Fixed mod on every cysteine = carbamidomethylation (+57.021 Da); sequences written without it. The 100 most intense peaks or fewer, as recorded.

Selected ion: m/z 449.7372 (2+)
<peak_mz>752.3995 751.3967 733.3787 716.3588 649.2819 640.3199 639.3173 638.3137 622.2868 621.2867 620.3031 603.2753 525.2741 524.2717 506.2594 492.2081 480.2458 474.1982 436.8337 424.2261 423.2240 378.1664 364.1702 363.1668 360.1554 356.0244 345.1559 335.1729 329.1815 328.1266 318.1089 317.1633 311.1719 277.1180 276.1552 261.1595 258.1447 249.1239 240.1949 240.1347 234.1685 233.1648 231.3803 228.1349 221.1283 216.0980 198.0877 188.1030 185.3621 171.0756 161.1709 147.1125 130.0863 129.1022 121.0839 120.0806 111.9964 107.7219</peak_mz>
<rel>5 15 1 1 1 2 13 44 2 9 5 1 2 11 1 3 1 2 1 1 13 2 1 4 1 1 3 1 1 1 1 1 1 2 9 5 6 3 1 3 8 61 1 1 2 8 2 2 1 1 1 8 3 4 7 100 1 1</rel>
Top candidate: FINTFEK - 0.99
Modified residues: none
Error: +0.3 ppm
Matched intensity: 95%
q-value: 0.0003
Measured neutral mass: 897.460 Da
Order not fixed by the main ion series: none
Fragment matches: immonium F 120.08 | a2 233.16 | y5 638.31 | y6 751.40 | y3 423.22 | y5 13C 639.32 | y4 524.27 | y2 276.16 | y5-NH3 621.29 | y1 147.11 | internal-NT 216.10 | a2 13C 234.17 | immonium F 13C 121.08 | y2-H2O 258.14 | y6 13C 752.40 | b2 261.16 | y5-H2O 620.30 | y1-H2O 129.10 | internal-NTF 363.17 | internal-NTFE 492.21 | y1-NH3 130.09 | internal-NTF-H2O 345.16 | internal-TF 249.12 | internal-NT-H2O 198.09 | internal-FE 277.12 | internal-NT-CO 188.10 | y4 13C 525.27 | y5 13C2 640.32 | y5-NH3 13C 622.29 | internal-TFE 378.17 | internal-TF-CO 221.13 | y3 13C 424.23 | internal-INT-H2O 311.17 | internal-IN 228.13 | y4-H2O 506.26 | internal-INT 329.18 | internal-TFE-H2O 360.16 | internal-NTF 13C 364.17

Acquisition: Source species: Entamoeba histolytica HM-1:IMSS. Conditions of this sample: strain: HM-1:IMSS; material: trophozoites; genotype: HA-EhRacM overexpression; treatment: DSP crosslinking; medium: BIS medium; extract: anti-HA co-immunoprecipitation eluate. Proteins were proteolysed with trypsin. MS/MS acquired on Orbitrap Fusion Lumos.